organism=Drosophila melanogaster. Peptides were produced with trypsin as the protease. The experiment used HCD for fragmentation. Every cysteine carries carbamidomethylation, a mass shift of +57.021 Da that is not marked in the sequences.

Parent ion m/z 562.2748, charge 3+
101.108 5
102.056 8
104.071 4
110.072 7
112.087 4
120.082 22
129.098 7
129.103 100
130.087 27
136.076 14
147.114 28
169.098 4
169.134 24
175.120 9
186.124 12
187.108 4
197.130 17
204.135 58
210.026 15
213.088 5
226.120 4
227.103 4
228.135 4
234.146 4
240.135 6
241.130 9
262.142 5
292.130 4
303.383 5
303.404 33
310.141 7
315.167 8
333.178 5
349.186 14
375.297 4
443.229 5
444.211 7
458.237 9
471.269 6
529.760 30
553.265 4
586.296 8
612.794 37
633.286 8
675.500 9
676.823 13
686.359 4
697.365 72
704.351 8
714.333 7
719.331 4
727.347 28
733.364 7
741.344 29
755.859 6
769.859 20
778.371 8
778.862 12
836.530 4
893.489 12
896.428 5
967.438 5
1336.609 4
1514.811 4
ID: TRAEQFYRGDQEGK
Confidence in the match: confident
Modifications: none; Theoretical neutral mass: 1683.7965 Da; Precursor mass error: +3.6 ppm; Backbone bonds with an ion: 10 of 13; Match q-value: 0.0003; Precursor neutral mass: 1683.803 Da; Residues whose order the peaks leave open: T1-R2, A3-E4, G9-D10
Matched peaks: immonium K at 101.108, immonium E at 102.056, immonium R-NH3 at 112.087, immonium F at 120.082, y1-H2O at 129.103, y1-NH3 at 130.087, immonium Y at 136.076, y1 at 147.114, y2-H2O at 186.124, y2-NH3 at 187.108, y2 at 204.135, b2-NH3 at 241.130, y3-H2O at 315.167, y3 at 333.178, y4-H2O at 443.229, y4-NH3 at 444.211, b4 at 458.237, b5 at 586.296, b10^2 at 612.794, y6 at 633.286, b11^2 at 676.823, y12^2 at 714.333, b6 at 733.364, b12^2 at 741.344, b13^2 at 769.859, b7 at 896.428